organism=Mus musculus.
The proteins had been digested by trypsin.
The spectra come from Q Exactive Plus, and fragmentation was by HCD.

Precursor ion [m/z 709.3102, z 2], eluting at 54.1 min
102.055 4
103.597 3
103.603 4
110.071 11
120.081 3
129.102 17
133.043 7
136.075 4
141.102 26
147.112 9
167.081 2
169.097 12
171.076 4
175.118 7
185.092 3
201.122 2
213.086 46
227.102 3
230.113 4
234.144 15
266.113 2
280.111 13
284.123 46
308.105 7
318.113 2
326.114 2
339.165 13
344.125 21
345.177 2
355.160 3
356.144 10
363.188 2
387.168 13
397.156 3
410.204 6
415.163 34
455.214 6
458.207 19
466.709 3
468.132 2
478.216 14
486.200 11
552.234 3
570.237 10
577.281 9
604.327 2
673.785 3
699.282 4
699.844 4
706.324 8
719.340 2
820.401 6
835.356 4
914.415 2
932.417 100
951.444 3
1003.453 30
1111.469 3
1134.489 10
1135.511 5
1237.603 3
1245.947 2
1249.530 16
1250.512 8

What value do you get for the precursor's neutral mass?
1416.606 Da [(m/z − 1.00728) × 2].

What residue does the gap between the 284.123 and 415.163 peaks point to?
The residue matching the gap of 131.040 is methionine (M), residue mass 131.040.

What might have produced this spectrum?
APDMAPEEVDESK
How sure: 0.99
Could also be: none in contention

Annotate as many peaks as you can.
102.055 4 Imm-E
103.597 3 unknown
103.603 4 unknown
110.071 11 unknown
120.081 3 unknown
129.102 17 y1-H2O
133.043 7 unknown
136.075 4 unknown
141.102 26 a2
147.112 9 y1
167.081 2 unknown
169.097 12 b2
171.076 4 unknown
175.118 7 unknown
185.092 3 PD-CO internal
201.122 2 unknown
213.086 46 PD internal
227.102 3 PE internal
230.113 4 unknown
234.144 15 y2
266.113 2 b3-H2O
280.111 13 unknown
284.123 46 b3
308.105 7 unknown
318.113 2 DMA internal
326.114 2 unknown
339.165 13 unknown
344.125 21 PDM internal
345.177 2 y3-H2O
355.160 3 unknown
356.144 10 PEE internal
363.188 2 y3
387.168 13 a4
397.156 3 b4-H2O
410.204 6 unknown
415.163 34 b4
455.214 6 PEEV internal
458.207 19 a5
466.709 3 y8^2
468.132 2 unknown
478.216 14 y4
486.200 11 b5
552.234 3 unknown
570.237 10 PEEVD internal
577.281 9 y5
604.327 2 unknown
673.785 3 y12^2
699.282 4 PEEVDE internal
699.844 4 unknown
706.324 8 y6
719.340 2 unknown
820.401 6 unknown
835.356 4 y7
914.415 2 y8-H2O
932.417 100 y8
951.444 3 unknown
1003.453 30 y9
1111.469 3 unknown
1134.489 10 y10
1135.511 5 unknown
1237.603 3 unknown
1245.947 2 unknown
1249.530 16 y11
1250.512 8 unknown
Probably co-isolated: C[+57.0215]FC[+57.0215]MTDDKVDK (2+), giving b2 308.105, b3 468.132, y5 604.327, y7 820.401, y8 951.444, y9 1111.469